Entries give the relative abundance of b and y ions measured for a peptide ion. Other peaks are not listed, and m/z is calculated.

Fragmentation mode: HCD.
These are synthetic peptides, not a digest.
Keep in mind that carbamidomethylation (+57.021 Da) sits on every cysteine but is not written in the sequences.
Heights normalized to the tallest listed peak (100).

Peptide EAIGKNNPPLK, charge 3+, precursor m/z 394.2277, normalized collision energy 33
-----
454.302;100 y4,
357.250;42 y3,
147.113;38 y1,
682.388;33 y6,
434.256;30 y8++,
260.197;16 y2,
227.655;15 y4++,
867.505;14 y8,
568.345;11 y5,
405.745;7 y7++,
201.087;4 b2,
490.798;4 y9++,
810.483;3 y7
-----

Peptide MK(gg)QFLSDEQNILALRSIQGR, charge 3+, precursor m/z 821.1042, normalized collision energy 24
-----
1044.563;100 y18++,
980.534;61 y17++,
850.458;54 y15++,
907.000;36 y16++,
374.186;30 b2,
502.244;20 b3,
762.397;14 b5,
806.942;14 y14++,
749.428;13 y13++,
649.313;10 b4,
684.907;4 y12++,
507.314;2 y9++,
849.429;2 b6,
964.456;2 b7,
1165.632;2 y19++,
620.878;1 y11++
-----

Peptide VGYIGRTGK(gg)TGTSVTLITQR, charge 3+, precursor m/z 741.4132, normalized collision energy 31
-----
731.441;100 y6,
895.498;84 y16++,
1062.082;64 y19++,
952.040;61 y17++,
917.541;51 y8,
320.160;43 b3,
830.509;32 y7,
1033.571;30 y18++,
1075.611;30 y10,
630.393;29 y5,
517.309;26 y4,
1018.589;24 y9,
404.225;23 y3,
1176.658;18 y11,
175.119;15 y1,
1046.574;13 b9,
157.097;11 b2,
646.367;11 b6,
1024.560;9 b19++,
1204.643;8 b11,
574.315;7 b10++,
804.436;7 b8,
433.245;5 b4
-----

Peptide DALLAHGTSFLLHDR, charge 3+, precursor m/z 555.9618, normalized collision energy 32
-----
591.804;100 y10++,
540.289;76 y4,
427.205;73 y3,
627.323;56 y11++,
300.155;55 b3,
683.865;49 y12++,
1045.542;48 y9,
187.071;46 b2,
740.407;33 y13++,
653.373;30 y5,
175.119;28 y1,
214.106;20 y3++,
523.275;20 y9++,
270.648;17 y4++,
1013.505;15 b10,
290.146;14 y2,
866.437;14 b9,
887.473;13 y7,
988.521;12 y8,
1126.589;11 b11,
413.239;10 b4,
800.441;10 y6,
327.190;9 y5++,
621.336;6 b6,
400.724;5 y6++,
779.405;5 b8,
444.240;4 y7++,
484.277;4 b5,
678.357;3 b7,
688.870;3 b13++,
1182.601;3 y10,
494.764;2 y8++,
775.926;2 y14++,
1239.673;2 b12,
1253.639;2 y11
-----

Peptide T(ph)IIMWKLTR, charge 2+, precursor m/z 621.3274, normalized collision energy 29
-----
834.465;100 y6,
703.425;65 y5,
947.549;57 y7,
474.278;50 y7++,
517.346;27 y4,
417.736;18 y6++,
1060.634;17 y8,
389.251;16 y3,
530.820;14 y8++,
276.167;8 y2,
175.119;7 y1,
352.216;5 y5++,
295.105;3 b2,
408.189;3 b3
-----

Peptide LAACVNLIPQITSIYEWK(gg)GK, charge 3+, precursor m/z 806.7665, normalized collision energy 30
-----
782.412;100 y12++,
924.457;93 y6,
855.476;59 b8,
742.392;47 b7,
1225.621;47 y9,
1124.573;42 y8,
632.351;39 y4,
1563.817;36 y12,
761.394;32 y5,
185.128;24 b2,
446.272;24 y3,
1037.542;24 y7,
629.308;20 b6,
1338.705;17 y10,
1080.587;16 b10,
204.134;15 y2,
838.954;13 y13++,
416.196;9 b4,
515.265;9 b5,
613.314;8 y9++,
256.166;6 b3,
147.113;5 y1,
462.732;5 y6++,
519.274;4 y7++,
1466.764;3 y11
-----

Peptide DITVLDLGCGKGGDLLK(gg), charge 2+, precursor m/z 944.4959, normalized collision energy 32
-----
261.156;100 y1,
1118.562;74 y10,
330.166;65 b3,
1346.673;55 y12,
429.234;48 b4,
229.118;36 b2,
374.240;33 y2,
1231.646;32 y11,
1459.757;31 y13,
1061.541;21 y9,
657.345;20 b6,
901.510;18 y8,
1401.668;16 b14,
542.318;14 b5,
844.489;12 y7,
1514.752;9 b15,
716.394;7 y6,
1627.836;7 b16
-----

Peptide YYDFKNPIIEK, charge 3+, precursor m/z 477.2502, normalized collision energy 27
-----
552.308;100 y9++,
633.840;87 y10++,
599.376;55 y5,
494.795;51 y8++,
389.239;43 y3,
713.419;39 y6,
300.192;33 y5++,
147.113;23 y1,
421.261;19 y7++,
276.155;18 y2,
327.134;18 b2,
442.161;18 b3,
831.367;14 b6,
841.514;12 y7,
502.324;10 y4,
464.714;5 b7++,
717.324;5 b5,
589.229;4 b4,
988.583;3 y8,
357.213;2 y6++,
416.187;2 b6++,
928.420;2 b7,
359.166;1 b5++,
1041.504;1 b8
-----

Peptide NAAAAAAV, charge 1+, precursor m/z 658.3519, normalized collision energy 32
-----
328.162;100 b4,
257.124;91 b3,
399.199;67 b5,
470.236;52 b6,
186.087;49 b2,
541.273;14 b7,
189.123;8 y2,
260.160;5 y3,
331.198;4 y4,
402.235;3 y5
-----